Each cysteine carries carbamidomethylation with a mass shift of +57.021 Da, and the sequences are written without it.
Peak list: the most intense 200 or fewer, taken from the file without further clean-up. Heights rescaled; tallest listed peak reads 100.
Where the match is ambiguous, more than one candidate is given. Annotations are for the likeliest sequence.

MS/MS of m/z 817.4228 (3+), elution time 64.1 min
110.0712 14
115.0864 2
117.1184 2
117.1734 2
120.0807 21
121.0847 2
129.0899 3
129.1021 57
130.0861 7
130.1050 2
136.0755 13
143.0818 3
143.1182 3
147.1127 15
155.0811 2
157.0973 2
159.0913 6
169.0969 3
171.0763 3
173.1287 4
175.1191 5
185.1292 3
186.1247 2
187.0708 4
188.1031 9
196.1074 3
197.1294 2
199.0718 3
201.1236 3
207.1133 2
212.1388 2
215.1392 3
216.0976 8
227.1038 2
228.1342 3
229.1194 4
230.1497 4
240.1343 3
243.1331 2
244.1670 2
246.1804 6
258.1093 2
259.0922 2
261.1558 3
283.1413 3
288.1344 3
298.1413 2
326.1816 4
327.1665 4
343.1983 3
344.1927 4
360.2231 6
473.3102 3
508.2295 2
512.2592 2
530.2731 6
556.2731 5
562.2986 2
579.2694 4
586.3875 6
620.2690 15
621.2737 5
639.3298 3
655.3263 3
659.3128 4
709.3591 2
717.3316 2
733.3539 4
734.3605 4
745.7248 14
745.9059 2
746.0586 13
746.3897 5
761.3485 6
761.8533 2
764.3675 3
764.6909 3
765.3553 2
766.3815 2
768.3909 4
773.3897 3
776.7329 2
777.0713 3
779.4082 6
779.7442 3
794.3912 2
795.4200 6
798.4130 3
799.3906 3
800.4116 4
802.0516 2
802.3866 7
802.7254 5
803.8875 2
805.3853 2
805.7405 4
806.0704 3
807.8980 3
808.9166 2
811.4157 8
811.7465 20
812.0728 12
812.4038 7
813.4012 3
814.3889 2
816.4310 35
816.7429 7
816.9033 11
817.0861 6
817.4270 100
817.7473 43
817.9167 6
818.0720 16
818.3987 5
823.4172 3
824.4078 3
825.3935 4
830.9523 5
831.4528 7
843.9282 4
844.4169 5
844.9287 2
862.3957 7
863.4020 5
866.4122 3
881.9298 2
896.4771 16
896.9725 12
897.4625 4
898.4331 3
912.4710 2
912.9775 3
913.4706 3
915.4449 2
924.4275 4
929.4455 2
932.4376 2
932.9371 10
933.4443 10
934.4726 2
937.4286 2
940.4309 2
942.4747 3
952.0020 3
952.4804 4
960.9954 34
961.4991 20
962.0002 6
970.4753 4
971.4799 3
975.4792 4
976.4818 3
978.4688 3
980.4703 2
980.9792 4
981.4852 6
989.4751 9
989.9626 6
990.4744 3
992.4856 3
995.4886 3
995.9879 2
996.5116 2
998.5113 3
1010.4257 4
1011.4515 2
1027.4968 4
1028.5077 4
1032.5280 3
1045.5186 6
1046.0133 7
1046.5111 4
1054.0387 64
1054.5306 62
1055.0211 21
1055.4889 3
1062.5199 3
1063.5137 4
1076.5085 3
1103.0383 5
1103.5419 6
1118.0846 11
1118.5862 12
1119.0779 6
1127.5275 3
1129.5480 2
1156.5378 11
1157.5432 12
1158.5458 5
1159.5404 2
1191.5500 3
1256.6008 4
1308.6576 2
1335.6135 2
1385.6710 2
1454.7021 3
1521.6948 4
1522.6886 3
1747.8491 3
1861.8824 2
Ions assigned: y1 at 147.1127 | y2 at 246.1804 | y3 at 360.2231 | y4 at 473.3102 | y5 at 586.3875 | y14^2+ at 830.9523 | y15^2+ at 896.4771 | y16^2+ at 960.9954 | y17^2+ at 1054.0387 | y18^2+ at 1118.0846 | y18^3+ at 745.7248 | y19^3+ at 779.4082 | b2 at 216.0976 | b3 at 344.1927 | b4 at 530.2731 | b5 at 659.3128 | b8 at 932.4376 | b15^2+ at 932.9371 | b16^2+ at 989.4751 | b18^2+ at 1103.0383 | y1-18 at 129.1021 | y1-17 at 130.0861 | y3-17 at 343.1983 | y16-18^2+ at 952.0020 | y16-17^2+ at 952.4804 | y17-17^2+ at 1045.5186 | b2-17 at 199.0718 | b3-18 at 326.1816 | b3-17 at 327.1665 | b4-18 at 512.2592 | b10-17 at 1156.5378 | b13-18^2+ at 802.3866 | b14-18^2+ at 866.4122 | b15-17^2+ at 924.4275 | b16-18^2+ at 980.4703 | a2 at 188.1031 | parent-18^3+ at 811.4157 | parent-17^3+ at 811.7465 | internal AA-28 at 115.0864 | internal AA at 143.0818 | internal DL-28 at 201.1236 | internal TK-18 at 212.1388 | internal LN at 228.1342 | internal DL at 229.1194 | internal TK at 230.1497 | internal LREY at 562.2986 | imm Y at 136.0755 | imm W at 159.0913 | y1-18 isotope at 130.1050 | y18^3+ isotope at 746.0586 | y18^3+ 2nd isotope at 746.3897 | y19^3+ isotope at 779.7442 | y14^2+ isotope at 831.4528 | y15^2+ isotope at 896.9725 | b15^2+ isotope at 933.4443 | y16^2+ isotope at 961.4991 | y16^2+ 2nd isotope at 962.0002 | b16-18^2+ isotope at 980.9792 | b16-18^2+ 2nd isotope at 981.4852 | y17-17^2+ isotope at 1046.0133 | y17-17^2+ 2nd isotope at 1046.5111 | b18^2+ isotope at 1103.5419 | y18^2+ isotope at 1118.5862 | b10-17 isotope at 1157.5432 | b10-17 2nd isotope at 1158.5458 | b10-17 3rd isotope at 1159.5404
Assignment: NTKWEMAAQLREYQDLLNVK
Confidence: 0.99
PTMs: none; Elemental formula: C108H172N30O33S; Matched intensity: 43%; Backbone bonds with an ion: 12 of 19; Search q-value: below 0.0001; Measured neutral mass: 2449.247 Da; Order not shown by the fragments: Q9-D15

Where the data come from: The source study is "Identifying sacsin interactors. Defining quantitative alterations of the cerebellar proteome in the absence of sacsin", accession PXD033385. Species in the dataset: Homo sapiens and Mus musculus. Sample conditions: strain: C57BL/6; material: cerebellum; genotype: wild type; extract: whole tissue lysate (8 M urea); method: Orbitrap Exploris 480. The enzyme used for digestion was trypsin. The technique used to fragment the peptides was HCD.